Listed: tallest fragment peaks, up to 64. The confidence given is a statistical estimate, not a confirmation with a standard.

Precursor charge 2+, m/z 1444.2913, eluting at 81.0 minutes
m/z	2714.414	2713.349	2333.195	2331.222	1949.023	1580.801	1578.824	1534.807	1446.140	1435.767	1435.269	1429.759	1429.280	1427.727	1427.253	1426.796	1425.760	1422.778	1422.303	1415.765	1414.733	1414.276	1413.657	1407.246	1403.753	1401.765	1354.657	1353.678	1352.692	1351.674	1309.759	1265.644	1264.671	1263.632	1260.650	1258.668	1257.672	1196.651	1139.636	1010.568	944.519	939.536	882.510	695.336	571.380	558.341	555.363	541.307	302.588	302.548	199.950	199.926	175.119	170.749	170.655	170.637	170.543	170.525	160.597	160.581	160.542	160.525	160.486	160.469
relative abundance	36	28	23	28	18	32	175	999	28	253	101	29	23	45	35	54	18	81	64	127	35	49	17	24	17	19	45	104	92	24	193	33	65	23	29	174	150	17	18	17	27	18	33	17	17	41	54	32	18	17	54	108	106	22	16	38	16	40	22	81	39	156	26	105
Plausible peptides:
1) VVISRPTGPSGQGNLDISVAGPNIPTK(+57.02)R (prob. 40%)
Measured neutral mass: 2886.568 Da
Marked peaks:
* 175.119 = y1+
* 541.307 = y4-NH3+
* 555.363 = b5+
* 558.341 = y4+
* 882.510 = y7+
* 939.536 = y8+
* 1010.568 = y9+
* 1196.651 = y11+
* 1264.671 = b26++
* 1309.759 = y12+
* 1435.269 = precursor-H2O++
* 1435.767 = precursor-NH3++
* 1578.824 = b16+
* 1949.023 = b20+
* 2333.195 = y23+

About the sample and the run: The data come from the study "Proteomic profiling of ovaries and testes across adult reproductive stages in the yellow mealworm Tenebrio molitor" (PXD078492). Sample: Tenebrio molitor. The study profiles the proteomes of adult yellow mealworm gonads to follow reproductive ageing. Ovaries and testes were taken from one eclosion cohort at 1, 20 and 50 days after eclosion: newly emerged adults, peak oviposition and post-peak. Conditions of this sample: material: ovary; time: 1 days post-eclosion. Enzyme: trypsin. The fragmentation method was HCD, and the measurements were made on Q Exactive HF.